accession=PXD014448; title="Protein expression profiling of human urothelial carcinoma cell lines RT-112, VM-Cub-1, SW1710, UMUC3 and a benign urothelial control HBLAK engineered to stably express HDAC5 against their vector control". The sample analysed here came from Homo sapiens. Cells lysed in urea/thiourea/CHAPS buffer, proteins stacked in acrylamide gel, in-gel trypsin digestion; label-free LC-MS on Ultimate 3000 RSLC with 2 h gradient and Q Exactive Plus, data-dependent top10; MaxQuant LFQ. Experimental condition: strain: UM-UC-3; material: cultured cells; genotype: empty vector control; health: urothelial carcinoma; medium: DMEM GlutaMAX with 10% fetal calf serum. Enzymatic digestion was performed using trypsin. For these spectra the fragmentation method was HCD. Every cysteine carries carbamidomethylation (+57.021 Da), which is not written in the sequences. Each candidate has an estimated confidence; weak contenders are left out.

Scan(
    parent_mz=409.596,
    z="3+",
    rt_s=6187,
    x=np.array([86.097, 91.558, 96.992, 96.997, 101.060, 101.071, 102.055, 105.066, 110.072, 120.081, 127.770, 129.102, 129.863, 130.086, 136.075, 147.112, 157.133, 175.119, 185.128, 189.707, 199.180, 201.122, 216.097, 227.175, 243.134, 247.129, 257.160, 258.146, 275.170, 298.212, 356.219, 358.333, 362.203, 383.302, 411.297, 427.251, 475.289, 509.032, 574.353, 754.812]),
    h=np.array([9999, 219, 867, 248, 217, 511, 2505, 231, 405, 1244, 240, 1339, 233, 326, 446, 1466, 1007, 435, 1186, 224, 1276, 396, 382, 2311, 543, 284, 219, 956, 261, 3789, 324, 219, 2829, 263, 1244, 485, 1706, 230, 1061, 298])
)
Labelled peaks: y1 +K = 147.11 | y2 +Q = 275.17 | y3 +S = 362.20 | y4 +L = 475.29 | y5 +V = 574.35 | b2 +LI = 227.18 | b3 +A = 298.21 | b4 +L = 411.30 | y1-H2O = 129.10 | y1-NH3 = 130.09 | y2-H2O = 257.16 | y2-NH3 = 258.15 | a2 = 199.18 | a4 = 383.30 | int. IA-CO = 157.13 | int. IA = 185.13 | int. LS = 201.12 | int. SQ = 216.10 | int. LE = 243.13 | int. LLE = 356.22 | immonium L/I = 86.10 | immonium Q = 101.07 | immonium E = 102.06
Ranked matches:
1. LIALLEVLSQK | very high, 99%
Chemical formula: C57H103N13O16 | Theoretical neutral mass: 1225.7646 Da | Bonds covered: 8 of 10 | Measured neutral mass: 1225.766 Da | Order taken from the database: L5-E6